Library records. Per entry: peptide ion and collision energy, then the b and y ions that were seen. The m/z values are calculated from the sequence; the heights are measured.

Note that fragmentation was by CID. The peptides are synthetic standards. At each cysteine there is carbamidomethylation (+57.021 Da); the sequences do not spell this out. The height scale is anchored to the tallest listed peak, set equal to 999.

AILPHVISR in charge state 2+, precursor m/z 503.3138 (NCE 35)
175.119   40 <y(1)>
185.128   180 <b(2)>
262.151   30 <y(2)>
298.213   90 <b(3)>
306.185   310 <y(5)^2>
354.711   999 <y(6)^2>
375.235   90 <y(3)>
395.265   10 <b(4)>
411.253   549 <y(7)^2>
416.258   10 <b(8)^2>
467.795   30 <y(8)^2>
474.303   190 <y(4)>
532.324   20 <b(5)>
611.362   70 <y(5)>
631.393   30 <b(6)>
708.415   819 <y(6)>
744.477   20 <b(7)>
821.499   100 <y(7)>
831.509   20 <b(8)>

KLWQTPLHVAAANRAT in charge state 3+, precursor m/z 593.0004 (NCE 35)
242.186   30 <b(2)>
387.217   30 <y(8)^2>
428.266   30 <b(3)>
455.746   160 <y(9)^2>
461.247   80 <y(4)>
502.787   689 <b(8)^2>
512.288   30 <y(10)^2>
532.284   200 <y(5)>
552.322   649 <b(9)^2>
556.324   40 <b(4)>
560.815   180 <y(11)^2>
603.321   360 <y(6)>
611.339   100 <y(12)^2>
623.359   110 <b(11)^2>
657.372   60 <b(5)>
658.877   60 <b(12)^2>
674.358   999 <y(7)>
675.368   360 <y(13)^2>
715.899   20 <b(13)^2>
768.408   589 <y(14)^2>
773.426   410 <y(8)>
793.949   20 <b(14)^2>
824.950   659 <y(15)^2>
829.468   130 <b(15)^2>
867.509   240 <b(7)>
910.485   40 <y(9)>
1004.568   60 <b(8)>
1120.622   40 <y(11)>
1221.670   10 <y(12)>

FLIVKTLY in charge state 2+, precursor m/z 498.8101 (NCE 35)
182.081   70 <y(1)>
261.160   509 <b(2)>
368.734   50 <y(6)^2>
374.244   150 <b(3)>
473.312   60 <b(4)>
524.308   110 <y(4)>
623.376   370 <y(5)>
702.455   10 <b(6)>
736.460   999 <y(6)>
815.539   140 <b(7)>
849.544   20 <y(7)>

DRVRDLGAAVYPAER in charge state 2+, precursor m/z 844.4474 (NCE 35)
272.135   12 <b(2)>
371.204   12 <b(3)>
467.243   49 <y(9)^2>
472.251   37 <y(4)>
523.785   25 <y(10)^2>
527.305   123 <b(4)>
608.825   25 <b(11)^2>
635.315   74 <y(5)>
642.332   185 <b(5)>
657.352   25 <b(12)^2>
708.883   136 <y(13)^2>
734.383   37 <y(6)>
755.416   99 <b(6)>
757.392   395 <b(14)^2>
786.934   999 <y(14)^2>
805.420   321 <y(7)>
812.437   518 <b(7)>
933.479   37 <y(9)>
1046.563   715 <y(10)>
1053.580   74 <b(10)>
1161.590   284 <y(11)>
1216.643   25 <b(11)>
1313.696   37 <b(12)>
1384.733   49 <b(13)>
1416.759   12 <y(13)>
1513.776   382 <b(14)>

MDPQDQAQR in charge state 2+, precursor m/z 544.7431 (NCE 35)
247.075   20 <b(2)>
374.215   20 <y(3)>
421.709   999 <y(7)^2>
479.223   30 <y(8)^2>
502.273   50 <y(4)>
587.213   30 <b(5)>
617.300   30 <y(5)>
715.272   10 <b(6)>
842.411   80 <y(7)>
914.367   20 <b(8)>

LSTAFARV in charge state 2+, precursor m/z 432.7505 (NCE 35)
201.123   428 <b(2)>
274.187   95 <y(2)>
302.171   48 <b(3)>
332.692   333 <y(6)^2>
345.224   333 <y(3)>
373.208   333 <b(4)>
374.211   333 <b(7)^2>
492.293   904 <y(4)>
520.277   143 <b(5)>
563.330   333 <y(5)>
664.378   999 <y(6)>
747.415   190 <b(7)>
751.410   143 <y(7)>

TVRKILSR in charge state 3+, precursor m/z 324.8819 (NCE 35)
175.119   42 <y(1)>
188.121   53 <y(3)^2>
201.123   84 <b(2)>
243.163   84 <b(4)^2>
244.663   284 <y(4)^2>
262.151   473 <y(2)>
299.705   820 <b(5)^2>
356.247   84 <b(6)^2>
357.224   53 <b(3)>
375.235   999 <y(3)>
386.761   463 <y(6)^2>
436.295   273 <y(7)^2>
485.319   389 <b(4)>
488.319   126 <y(4)>
598.404   42 <b(5)>

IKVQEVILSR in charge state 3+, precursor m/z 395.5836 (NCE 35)
175.119   20 <y(1)>
188.121   60 <y(3)^2>
242.186   40 <b(2)>
244.663   240 <y(4)^2>
262.151   320 <y(2)>
294.197   50 <y(5)^2>
299.682   40 <b(5)^2>
341.255   110 <b(3)>
349.216   390 <b(6)^2>
358.719   20 <y(6)^2>
375.235   999 <y(3)>
405.758   200 <b(7)^2>
462.300   110 <b(8)^2>
469.313   40 <b(4)>
472.282   120 <y(8)^2>
488.319   919 <y(4)>
505.816   10 <b(9)^2>
536.330   120 <y(9)^2>
587.388   60 <y(5)>
598.356   160 <b(5)>
697.424   380 <b(6)>
716.430   20 <y(6)>
810.508   80 <b(7)>

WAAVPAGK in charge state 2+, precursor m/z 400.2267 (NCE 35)
147.113   50 <y(1)>
186.616   20 <y(4)^2>
204.134   10 <y(2)>
258.124   420 <b(2)>
271.668   160 <y(6)^2>
275.171   10 <y(3)>
307.187   20 <y(7)^2>
329.161   120 <b(3)>
372.224   509 <y(4)>
428.229   90 <b(4)>
471.293   150 <y(5)>
525.282   20 <b(5)>
542.330   999 <y(6)>
596.319   10 <b(6)>
613.367   200 <y(7)>
653.341   40 <b(7)>

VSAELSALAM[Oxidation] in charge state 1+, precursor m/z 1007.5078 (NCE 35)
350.174   24 <y(3)>
421.212   48 <y(4)>
500.271   48 <b(5)>
508.244   108 <y(5)>
587.304   24 <b(6)>
621.328   72 <y(6)>
658.341   301 <b(7)>
750.370   36 <y(7)>
771.425   806 <b(8)>
821.407   120 <y(8)>
842.462   999 <b(9)>
908.439   24 <y(9)>

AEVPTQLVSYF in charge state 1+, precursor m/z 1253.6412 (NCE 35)
515.250   10 <y(4)>
626.314   100 <b(6)>
628.334   10 <y(5)>
739.398   300 <b(7)>
756.393   30 <y(6)>
838.467   450 <b(8)>
857.440   10 <y(7)>
925.499   190 <b(9)>
954.493   529 <y(8)>
1053.562   190 <y(9)>
1088.562   999 <b(10)>

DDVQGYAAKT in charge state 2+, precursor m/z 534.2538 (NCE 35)
231.061   120 <b(2)>
248.160   380 <y(2)>
319.198   130 <y(3)>
330.130   350 <b(3)>
369.693   10 <y(7)^2>
390.235   310 <y(4)>
419.227   210 <y(8)^2>
458.188   250 <b(4)>
474.725   370 <b(9)^2>
476.740   30 <y(9)^2>
515.210   80 <b(5)>
553.298   100 <y(5)>
610.320   699 <y(6)>
678.273   729 <b(6)>
738.378   519 <y(7)>
749.310   220 <b(7)>
820.347   999 <b(8)>
837.446   160 <y(8)>
948.442   619 <b(9)>

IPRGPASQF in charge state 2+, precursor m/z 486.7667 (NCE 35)
166.086   184 <y(1)>
211.144   26 <b(2)>
261.163   26 <b(5)^2>
294.145   105 <y(2)>
296.682   26 <b(6)^2>
340.198   131 <b(7)^2>
367.245   118 <b(3)>
381.177   158 <y(3)>
381.698   145 <y(7)^2>
404.227   841 <b(8)^2>
424.267   39 <b(4)>
430.225   999 <y(8)^2>
452.214   26 <y(4)>
521.319   13 <b(5)>
549.267   39 <y(5)>
592.357   539 <b(6)>
606.288   118 <y(6)>
679.389   342 <b(7)>
762.389   105 <y(7)>
807.447   460 <b(8)>
859.442   197 <y(8)>

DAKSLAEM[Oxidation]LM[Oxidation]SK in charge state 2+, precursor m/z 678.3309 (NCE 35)
234.145   67 <y(2)>
315.166   100 <b(3)>
381.180   100 <y(3)>
385.675   33 <y(6)^2>
402.198   133 <b(4)>
488.244   33 <b(9)^2>
494.264   100 <y(4)>
515.282   300 <b(5)>
521.251   67 <y(9)^2>
561.762   67 <b(10)^2>
585.299   533 <y(10)^2>
586.320   266 <b(6)>
605.278   133 <b(11)^2>
620.817   999 <y(11)^2>
641.300   200 <y(5)>
715.362   100 <b(7)>
770.342   300 <y(6)>
841.379   566 <y(7)>
862.398   33 <b(8)>
954.463   333 <y(8)>
975.482   100 <b(9)>
1041.495   799 <y(9)>
1122.517   100 <b(10)>
1209.549   100 <b(11)>